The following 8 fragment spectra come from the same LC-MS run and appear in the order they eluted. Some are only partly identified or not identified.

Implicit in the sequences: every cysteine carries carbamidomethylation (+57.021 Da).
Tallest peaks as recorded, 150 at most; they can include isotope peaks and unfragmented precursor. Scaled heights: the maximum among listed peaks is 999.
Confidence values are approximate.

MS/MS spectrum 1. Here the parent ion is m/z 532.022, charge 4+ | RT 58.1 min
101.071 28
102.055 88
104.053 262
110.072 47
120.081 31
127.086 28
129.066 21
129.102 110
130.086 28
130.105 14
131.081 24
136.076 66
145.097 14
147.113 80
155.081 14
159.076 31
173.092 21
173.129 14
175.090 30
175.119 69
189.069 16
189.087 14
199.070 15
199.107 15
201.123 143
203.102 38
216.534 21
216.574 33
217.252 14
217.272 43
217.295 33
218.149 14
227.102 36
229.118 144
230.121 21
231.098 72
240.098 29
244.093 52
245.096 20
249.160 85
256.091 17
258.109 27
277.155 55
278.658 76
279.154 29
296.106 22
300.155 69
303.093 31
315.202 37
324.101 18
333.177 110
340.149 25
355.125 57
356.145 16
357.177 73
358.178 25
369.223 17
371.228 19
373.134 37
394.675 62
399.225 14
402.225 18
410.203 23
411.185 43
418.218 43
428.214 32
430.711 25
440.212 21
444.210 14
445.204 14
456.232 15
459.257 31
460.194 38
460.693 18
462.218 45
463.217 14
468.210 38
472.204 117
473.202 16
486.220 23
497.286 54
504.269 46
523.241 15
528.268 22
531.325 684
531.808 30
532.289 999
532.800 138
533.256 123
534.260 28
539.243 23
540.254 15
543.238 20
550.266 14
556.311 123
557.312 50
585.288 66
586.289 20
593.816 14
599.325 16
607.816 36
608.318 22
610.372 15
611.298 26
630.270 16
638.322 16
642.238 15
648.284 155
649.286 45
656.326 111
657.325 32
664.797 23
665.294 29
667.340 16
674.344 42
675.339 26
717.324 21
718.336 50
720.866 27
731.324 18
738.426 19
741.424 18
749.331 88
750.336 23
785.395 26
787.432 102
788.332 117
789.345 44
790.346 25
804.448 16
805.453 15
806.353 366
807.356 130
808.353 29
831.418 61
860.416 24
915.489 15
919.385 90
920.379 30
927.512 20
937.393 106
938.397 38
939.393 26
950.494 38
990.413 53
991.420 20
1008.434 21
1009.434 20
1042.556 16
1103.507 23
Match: KLELDGEKETAPEEPGSPAK (prob. 90%)
Source protein: Beta-adducin (ADD2, P35612)
Annotation:
102.055 immonium E
129.102 y1-H2O
130.086 y1-NH3
130.105 y1-H2O iso1
147.113 y1
201.123 y2-NH3
218.149 y2
278.658 y6 2+
315.202 y3
371.228 b3
456.232 y9 2+
459.257 y5
556.311 y6
557.312 y6 iso1
607.816 b11 2+
608.318 b11 2+ iso1
667.340 y7-H2O
720.866 b13 2+
785.395 b7
1042.556 b9
Probable co-eluting peptide: VEQDLAMGTDAEGEK [z=3] - b2 229.118, y3 333.177, b3 357.177, y4 462.218, b4 472.204, y5 533.256, b5 585.288, y6 648.284, b6 656.326, y7 749.331, y8 806.353, y9 937.393, y10 1008.434

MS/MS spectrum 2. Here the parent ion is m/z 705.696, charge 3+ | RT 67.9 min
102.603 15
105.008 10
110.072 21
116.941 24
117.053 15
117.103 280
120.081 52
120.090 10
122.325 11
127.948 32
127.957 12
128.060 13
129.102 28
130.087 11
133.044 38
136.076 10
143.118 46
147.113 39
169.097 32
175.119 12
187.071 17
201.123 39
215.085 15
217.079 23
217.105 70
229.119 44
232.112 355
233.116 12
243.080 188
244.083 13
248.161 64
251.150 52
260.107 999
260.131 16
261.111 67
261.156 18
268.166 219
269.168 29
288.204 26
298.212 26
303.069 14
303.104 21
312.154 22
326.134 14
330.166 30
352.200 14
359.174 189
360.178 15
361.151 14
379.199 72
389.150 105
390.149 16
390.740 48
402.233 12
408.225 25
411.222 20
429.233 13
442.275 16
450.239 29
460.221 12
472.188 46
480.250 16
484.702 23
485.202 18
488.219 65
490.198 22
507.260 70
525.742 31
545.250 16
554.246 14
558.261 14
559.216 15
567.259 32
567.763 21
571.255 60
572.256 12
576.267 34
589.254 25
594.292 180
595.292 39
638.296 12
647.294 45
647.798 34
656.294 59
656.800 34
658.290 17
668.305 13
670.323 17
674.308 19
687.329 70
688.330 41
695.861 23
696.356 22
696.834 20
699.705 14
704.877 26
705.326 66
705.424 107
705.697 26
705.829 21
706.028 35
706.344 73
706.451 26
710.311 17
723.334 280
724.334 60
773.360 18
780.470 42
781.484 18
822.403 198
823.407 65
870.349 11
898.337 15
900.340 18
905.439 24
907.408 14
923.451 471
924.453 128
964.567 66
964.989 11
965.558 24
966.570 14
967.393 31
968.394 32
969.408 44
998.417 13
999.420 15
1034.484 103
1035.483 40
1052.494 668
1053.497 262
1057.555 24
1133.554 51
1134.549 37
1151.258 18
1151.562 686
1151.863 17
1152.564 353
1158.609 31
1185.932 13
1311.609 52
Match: DASPGRGSHGQTPSPGALPLGR (prob. 60%)
Annotation:
110.072 immonium H
175.119 y1
187.071 b2
312.154 b7-H2O 2+
390.740 y8 2+
442.275 y4
525.742 b11 2+
567.259 b6-NH3
576.267 b12 2+
668.305 b14 2+
699.705 p-H2O 3+
705.697 p 3+
706.028 p 3+ iso1
710.311 b8-H2O
780.470 y8
964.567 y10
964.989 y20 2+
Probable co-eluting peptide: VCVETVESGAMTK [z=2] - y1 147.113, y2 248.161, b2 260.107, b3 359.174, y3 379.199, y4 450.239, b4 488.219, y5 507.260, y6 594.292, b6 688.330, y7 723.334, y8 822.403, y9 923.451, y10 1052.494, y11 1151.562

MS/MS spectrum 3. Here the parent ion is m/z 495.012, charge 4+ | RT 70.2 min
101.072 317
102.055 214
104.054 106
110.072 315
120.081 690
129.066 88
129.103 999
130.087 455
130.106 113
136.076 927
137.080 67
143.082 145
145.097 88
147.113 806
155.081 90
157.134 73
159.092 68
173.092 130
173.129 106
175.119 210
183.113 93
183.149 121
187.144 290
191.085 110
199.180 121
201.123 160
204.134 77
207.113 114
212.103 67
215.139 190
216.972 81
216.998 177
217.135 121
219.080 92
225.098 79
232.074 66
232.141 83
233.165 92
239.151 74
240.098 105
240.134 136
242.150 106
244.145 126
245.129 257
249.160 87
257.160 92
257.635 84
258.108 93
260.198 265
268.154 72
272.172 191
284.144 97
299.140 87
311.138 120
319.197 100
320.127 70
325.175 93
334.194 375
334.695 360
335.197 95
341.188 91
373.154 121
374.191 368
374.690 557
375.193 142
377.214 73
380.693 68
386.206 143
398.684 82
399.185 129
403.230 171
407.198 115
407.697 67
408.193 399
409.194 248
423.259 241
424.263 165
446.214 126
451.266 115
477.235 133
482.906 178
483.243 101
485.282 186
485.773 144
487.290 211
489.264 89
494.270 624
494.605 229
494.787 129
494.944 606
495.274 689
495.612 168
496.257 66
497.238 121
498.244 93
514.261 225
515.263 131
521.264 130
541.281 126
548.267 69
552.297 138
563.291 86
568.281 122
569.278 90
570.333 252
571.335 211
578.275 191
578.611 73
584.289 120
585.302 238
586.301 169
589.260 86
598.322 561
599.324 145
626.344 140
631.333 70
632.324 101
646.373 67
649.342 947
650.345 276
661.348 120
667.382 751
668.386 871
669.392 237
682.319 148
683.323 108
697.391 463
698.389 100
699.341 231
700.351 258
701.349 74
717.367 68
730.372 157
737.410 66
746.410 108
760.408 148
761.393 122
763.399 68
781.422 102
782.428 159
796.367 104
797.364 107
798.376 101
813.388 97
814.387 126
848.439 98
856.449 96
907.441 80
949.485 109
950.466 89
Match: KAAPTEVLSMTAQPGPGHGK (prob. 90%)
Source protein: Phosphatidylinositol 4-phosphate 5-kinase type-1 gamma (PIP5K1C, O60331)
Annotation:
101.072 immonium Q
102.055 immonium E
104.054 immonium M
110.072 immonium H
129.103 y1-H2O
130.087 y1-NH3
130.106 y1-H2O iso1
147.113 y1
183.113 b2-NH3
204.134 y2
212.103 int GPG
240.134 int AAP
320.127 int SMT
325.175 y7 2+
341.188 y3
380.693 y8-NH3 2+
399.185 int APTE
446.214 int PGPGH
451.266 b5-H2O
552.297 y6
584.289 y12 2+
598.322 b6
599.324 b6 iso1
632.324 y7-NH3
649.342 y7
650.345 y7 iso1
669.392 a7
697.391 b7
698.389 b7 iso1
848.439 y9
907.441 b19-NH3 2+
949.485 y10
Probable co-eluting peptide: KQEQANNPFYIK [z=3] - b2 257.160, y2 260.198, b3 386.206, y3 423.259, b4 514.261, y4 570.333, b5 585.302, y5 667.382, b6 699.341, y6 781.422, b7 813.388

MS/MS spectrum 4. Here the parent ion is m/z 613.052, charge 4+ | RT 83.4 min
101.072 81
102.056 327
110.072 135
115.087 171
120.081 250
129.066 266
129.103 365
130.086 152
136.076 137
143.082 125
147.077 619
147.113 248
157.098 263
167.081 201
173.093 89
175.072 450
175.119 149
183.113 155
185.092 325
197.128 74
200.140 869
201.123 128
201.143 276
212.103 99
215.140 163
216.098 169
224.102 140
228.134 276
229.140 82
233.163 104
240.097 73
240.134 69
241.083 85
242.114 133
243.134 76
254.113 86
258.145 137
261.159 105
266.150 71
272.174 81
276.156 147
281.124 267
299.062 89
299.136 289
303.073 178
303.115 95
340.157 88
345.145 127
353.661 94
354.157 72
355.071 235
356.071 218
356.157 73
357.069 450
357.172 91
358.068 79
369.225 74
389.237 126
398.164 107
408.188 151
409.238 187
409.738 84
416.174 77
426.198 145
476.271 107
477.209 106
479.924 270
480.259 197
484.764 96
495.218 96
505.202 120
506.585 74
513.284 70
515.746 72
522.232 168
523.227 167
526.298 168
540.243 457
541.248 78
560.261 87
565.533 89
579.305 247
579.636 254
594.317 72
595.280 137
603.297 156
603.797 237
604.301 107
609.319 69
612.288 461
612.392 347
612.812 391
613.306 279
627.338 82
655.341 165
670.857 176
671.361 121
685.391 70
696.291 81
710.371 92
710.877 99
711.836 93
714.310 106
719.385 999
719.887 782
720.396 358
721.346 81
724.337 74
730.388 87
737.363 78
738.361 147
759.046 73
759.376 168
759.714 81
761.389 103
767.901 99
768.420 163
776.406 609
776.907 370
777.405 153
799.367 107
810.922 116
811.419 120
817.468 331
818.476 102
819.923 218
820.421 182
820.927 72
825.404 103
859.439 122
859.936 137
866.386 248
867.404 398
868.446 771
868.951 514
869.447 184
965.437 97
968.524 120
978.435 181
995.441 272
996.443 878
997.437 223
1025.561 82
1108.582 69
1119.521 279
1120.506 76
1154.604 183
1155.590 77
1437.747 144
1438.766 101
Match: SSPSGPSNPSNPSVEEKLEHLEK (prob. 99%)
Source protein: BRI3-binding protein (BRI3BP, Q8WY22)
Annotation:
102.056 immonium E
110.072 immonium H
129.103 y1-H2O
130.086 y1-NH3
147.077 a2
147.113 y1
175.072 b2
224.102 int PSG-H2O
242.114 int PSG
254.113 b3-H2O
258.145 y2-H2O
276.156 y2
281.124 int PSN-H2O
299.136 int PSN
356.157 int GPSN
389.237 y3
398.164 b5-H2O
416.174 b5
426.198 int PSGPS
479.924 y12 3+
480.259 y12 3+ iso1
495.218 b6-H2O
513.284 y8 2+
526.298 y4
540.243 int PSGPSN
541.248 int PSGPSN iso1
579.305 y15 3+
579.636 y15 3+ iso1
627.338 y10 2+
655.341 y5
670.857 y11 2+
671.361 y11 2+ iso1
696.291 b8-H2O
710.371 y12-H2O 2+
710.877 y12-NH3 2+
714.310 b8
719.385 y12 2+
719.887 y12 2+ iso1
759.046 y21 3+
759.376 y21 3+ iso1
759.714 y21 3+ iso2
767.901 y13-NH3 2+
768.420 y6
776.406 y13 2+
776.907 y13 2+ iso1
777.405 y13 2+ iso2
810.922 y14-H2O 2+
811.419 y14-H2O 2+ iso1
819.923 y14 2+
820.421 y14 2+ iso1
820.927 y14 2+ iso2
859.439 y15-H2O 2+
859.936 y15-H2O 2+ iso1
868.446 y15 2+
868.951 y15 2+ iso1
869.447 y15 2+ iso2
1025.561 y8
1154.604 y9
1437.747 y12

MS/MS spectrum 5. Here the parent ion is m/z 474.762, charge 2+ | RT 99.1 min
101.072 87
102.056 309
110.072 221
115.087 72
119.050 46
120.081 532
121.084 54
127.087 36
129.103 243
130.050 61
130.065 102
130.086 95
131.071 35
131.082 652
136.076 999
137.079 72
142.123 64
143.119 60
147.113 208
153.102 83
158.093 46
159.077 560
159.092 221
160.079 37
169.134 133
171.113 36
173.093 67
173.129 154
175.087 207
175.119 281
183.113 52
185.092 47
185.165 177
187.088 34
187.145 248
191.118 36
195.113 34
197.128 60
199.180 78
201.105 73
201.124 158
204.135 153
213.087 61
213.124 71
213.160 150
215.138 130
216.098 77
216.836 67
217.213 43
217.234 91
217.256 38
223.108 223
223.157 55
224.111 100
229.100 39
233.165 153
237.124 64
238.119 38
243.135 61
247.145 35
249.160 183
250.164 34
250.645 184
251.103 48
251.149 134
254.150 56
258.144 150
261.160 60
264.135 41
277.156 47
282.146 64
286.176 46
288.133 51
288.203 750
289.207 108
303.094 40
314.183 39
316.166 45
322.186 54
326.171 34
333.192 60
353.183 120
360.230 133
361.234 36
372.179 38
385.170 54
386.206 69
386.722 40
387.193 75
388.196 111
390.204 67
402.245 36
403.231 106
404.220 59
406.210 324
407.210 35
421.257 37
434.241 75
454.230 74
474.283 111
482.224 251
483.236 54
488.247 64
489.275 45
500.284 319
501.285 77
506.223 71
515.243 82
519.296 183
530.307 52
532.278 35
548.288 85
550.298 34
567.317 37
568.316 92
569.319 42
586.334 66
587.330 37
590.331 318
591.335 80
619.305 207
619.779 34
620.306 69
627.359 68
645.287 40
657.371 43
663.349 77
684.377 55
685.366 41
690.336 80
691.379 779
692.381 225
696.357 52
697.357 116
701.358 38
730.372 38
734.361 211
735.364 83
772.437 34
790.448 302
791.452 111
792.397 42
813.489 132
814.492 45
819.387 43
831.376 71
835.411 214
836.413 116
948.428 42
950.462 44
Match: KEEKTWK (prob. 80%)
Annotation:
102.056 immonium E
129.103 y1-H2O
130.086 y1-NH3
147.113 y1
159.092 immonium W
258.144 b2
316.166 y2-NH3
333.192 y2
434.241 y3
691.379 y5
692.381 y5 iso1
Probable co-eluting peptide: LYPPSAEYPDLR [z=3] - y1 175.119, b2 277.156, y2 288.203, y3 403.231, y4 500.284, y5 663.349, y8 950.462

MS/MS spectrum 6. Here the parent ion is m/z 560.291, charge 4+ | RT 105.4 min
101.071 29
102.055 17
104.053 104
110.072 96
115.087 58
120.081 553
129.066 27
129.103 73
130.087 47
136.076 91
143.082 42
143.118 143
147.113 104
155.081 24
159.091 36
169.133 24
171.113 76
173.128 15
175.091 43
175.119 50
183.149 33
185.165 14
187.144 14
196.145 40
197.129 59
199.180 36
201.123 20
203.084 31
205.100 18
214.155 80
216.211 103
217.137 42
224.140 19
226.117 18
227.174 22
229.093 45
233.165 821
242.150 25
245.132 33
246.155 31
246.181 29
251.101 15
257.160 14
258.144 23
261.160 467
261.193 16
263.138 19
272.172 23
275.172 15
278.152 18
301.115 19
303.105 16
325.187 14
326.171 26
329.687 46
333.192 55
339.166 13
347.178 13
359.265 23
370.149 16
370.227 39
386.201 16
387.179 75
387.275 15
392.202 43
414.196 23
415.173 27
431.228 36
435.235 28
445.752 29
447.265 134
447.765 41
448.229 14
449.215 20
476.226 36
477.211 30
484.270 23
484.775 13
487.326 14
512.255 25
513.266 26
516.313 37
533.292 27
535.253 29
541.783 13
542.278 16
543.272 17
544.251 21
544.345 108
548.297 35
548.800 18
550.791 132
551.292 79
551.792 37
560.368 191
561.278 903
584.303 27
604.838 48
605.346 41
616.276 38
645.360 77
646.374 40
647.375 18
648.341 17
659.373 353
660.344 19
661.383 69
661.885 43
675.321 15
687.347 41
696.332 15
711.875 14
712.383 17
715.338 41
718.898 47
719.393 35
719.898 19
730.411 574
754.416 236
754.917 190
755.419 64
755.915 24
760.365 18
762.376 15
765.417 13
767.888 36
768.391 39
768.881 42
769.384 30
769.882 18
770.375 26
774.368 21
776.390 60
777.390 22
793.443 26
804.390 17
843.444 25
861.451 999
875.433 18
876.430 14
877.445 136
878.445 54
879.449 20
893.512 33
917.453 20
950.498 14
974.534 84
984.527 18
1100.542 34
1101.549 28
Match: QLDHPLPTVHPQVTYAYMK (prob. 90%)
Source protein: Serine/threonine-protein kinase mTOR (MTOR, P42345)
Annotation:
101.071 a1
104.053 immonium M
110.072 immonium H
129.103 y1-H2O
130.087 y1-NH3
136.076 immonium Y
147.113 y1
214.155 a2
224.140 b2-H2O
242.150 b2
278.152 y2
339.166 b3-H2O
476.226 b4-H2O
477.211 b4-NH3
512.255 y4
675.321 y5
687.347 b6-NH3
767.888 y13 2+
768.391 y13 2+ iso1
875.433 y7
876.430 y7 iso1
1100.542 y9
1101.549 y9 iso1

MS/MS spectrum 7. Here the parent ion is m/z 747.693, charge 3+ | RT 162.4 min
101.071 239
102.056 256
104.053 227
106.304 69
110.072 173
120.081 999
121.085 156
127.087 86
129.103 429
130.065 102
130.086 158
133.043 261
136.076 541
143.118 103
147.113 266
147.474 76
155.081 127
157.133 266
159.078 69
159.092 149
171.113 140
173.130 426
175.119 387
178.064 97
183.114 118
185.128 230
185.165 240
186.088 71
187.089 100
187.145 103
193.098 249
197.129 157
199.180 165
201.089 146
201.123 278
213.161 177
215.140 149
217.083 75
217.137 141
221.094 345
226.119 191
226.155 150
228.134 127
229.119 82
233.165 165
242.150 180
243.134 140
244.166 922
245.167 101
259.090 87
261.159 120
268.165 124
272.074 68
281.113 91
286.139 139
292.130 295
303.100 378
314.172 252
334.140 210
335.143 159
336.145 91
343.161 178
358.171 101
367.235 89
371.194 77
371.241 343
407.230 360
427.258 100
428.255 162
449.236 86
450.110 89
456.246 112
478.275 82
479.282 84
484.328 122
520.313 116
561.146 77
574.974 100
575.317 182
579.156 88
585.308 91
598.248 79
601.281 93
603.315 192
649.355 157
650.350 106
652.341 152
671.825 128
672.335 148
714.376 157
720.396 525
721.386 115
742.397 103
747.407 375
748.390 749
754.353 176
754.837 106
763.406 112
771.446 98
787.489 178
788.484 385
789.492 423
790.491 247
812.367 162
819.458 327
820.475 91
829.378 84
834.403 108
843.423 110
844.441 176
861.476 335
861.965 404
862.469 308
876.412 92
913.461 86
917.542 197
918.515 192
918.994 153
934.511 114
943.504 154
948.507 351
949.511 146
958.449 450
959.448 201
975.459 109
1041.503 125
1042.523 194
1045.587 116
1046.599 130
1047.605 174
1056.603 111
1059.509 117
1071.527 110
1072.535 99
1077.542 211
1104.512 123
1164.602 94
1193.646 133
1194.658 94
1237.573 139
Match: LGDGLFLQCCEEVAELYPK (prob. 99%)
Source protein: Isocitrate dehydrogenase [NAD] subunit beta, mitochondrial (IDH3B, O43837)
Annotation:
101.071 immonium Q
102.056 immonium E
120.081 immonium F
121.085 immonium F iso1
129.103 y1-H2O
130.086 y1-NH3
133.043 immonium C(cam)
136.076 immonium Y
143.118 a2
147.113 y1
171.113 b2
226.155 y2-H2O
244.166 y2
245.167 y2 iso1
286.139 b3
314.172 int AEL
343.161 b4
407.230 y3
450.110 int CCE
456.246 b5
520.313 y4
575.317 a6
579.156 int CCEE
585.308 b6-H2O
603.315 b6
649.355 y5
720.396 y6
819.458 y7
948.507 y8
949.511 y8 iso1
1077.542 y9
1237.573 y10

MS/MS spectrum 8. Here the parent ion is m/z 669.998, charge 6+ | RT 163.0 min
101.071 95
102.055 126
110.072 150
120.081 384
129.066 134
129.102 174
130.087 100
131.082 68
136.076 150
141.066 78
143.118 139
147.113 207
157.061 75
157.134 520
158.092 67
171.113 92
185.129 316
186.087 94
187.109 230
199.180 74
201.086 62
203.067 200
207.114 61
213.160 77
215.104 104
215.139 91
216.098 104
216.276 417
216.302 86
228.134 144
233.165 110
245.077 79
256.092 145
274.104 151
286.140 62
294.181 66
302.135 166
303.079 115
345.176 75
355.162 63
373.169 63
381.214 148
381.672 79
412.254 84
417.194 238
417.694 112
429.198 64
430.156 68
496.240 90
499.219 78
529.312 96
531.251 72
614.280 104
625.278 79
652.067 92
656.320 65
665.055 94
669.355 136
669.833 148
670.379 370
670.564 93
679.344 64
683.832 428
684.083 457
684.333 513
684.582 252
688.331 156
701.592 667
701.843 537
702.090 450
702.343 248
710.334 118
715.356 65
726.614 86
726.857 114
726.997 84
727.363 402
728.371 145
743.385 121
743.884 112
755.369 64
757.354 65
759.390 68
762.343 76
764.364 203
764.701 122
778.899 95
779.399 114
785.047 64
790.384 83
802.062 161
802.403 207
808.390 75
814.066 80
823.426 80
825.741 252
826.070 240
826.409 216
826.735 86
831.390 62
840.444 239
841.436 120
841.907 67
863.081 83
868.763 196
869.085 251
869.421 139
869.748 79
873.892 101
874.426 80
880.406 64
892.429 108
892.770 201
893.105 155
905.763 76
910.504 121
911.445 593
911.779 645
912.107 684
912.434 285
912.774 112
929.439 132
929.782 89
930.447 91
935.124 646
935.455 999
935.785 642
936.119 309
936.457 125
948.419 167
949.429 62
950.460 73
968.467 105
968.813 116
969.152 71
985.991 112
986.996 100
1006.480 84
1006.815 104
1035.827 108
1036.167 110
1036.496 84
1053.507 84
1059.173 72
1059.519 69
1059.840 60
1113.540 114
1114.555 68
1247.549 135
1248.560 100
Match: ALINADELASDVAGAEALLDRHQEHKGEIDAHEDSFK (prob. 99%)
Source protein: Spectrin alpha chain, non-erythrocytic 1 (SPTAN1, Q13813)
Annotation:
101.071 immonium Q
102.055 immonium E
110.072 immonium H
120.081 immonium F
129.102 y1-H2O
130.087 y1-NH3
147.113 y1
157.134 a2
185.129 b2
228.134 int VAG
256.092 int ASD-H2O
274.104 int ASD
286.140 int DVA
294.181 y2
302.135 int SDV
373.169 int ASDV
381.214 y3
381.672 y6 2+
412.254 b4
417.194 y7 2+
417.694 y7 2+ iso1
429.198 int ADEL
430.156 int NADE
496.240 y4
531.251 y9 2+
625.278 y5
688.331 y12 2+
710.334 b7-NH3
727.363 b7
728.371 b7 iso1
762.343 y6
764.364 y19 3+
764.701 y19 3+ iso1
802.062 y20 3+
802.403 y20 3+ iso1
823.426 b8-NH3
825.741 y21 3+
826.070 y21 3+ iso1
826.409 y21 3+ iso2
826.735 y21 3+ iso3
840.444 b8
868.763 y22 3+
892.429 y23 3+
892.770 y23 3+ iso1
893.105 y23 3+ iso2
911.445 y24 3+
911.779 y24 3+ iso1
912.107 y24 3+ iso2
912.434 y24 3+ iso3
935.124 y25 3+
935.455 y25 3+ iso1
935.785 y25 3+ iso2
936.119 y25 3+ iso3
948.419 y8
949.429 y8 iso1
1006.480 y27 3+
1006.815 y27 3+ iso1
1059.173 y29 3+
1113.540 b11
1247.549 y11
1248.560 y11 iso1

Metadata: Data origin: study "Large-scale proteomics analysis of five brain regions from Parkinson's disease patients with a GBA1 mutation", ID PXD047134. Biological source: Homo sapiens. The enzyme used for digestion was trypsin. Instrument and fragmentation method: Q Exactive HF, HCD.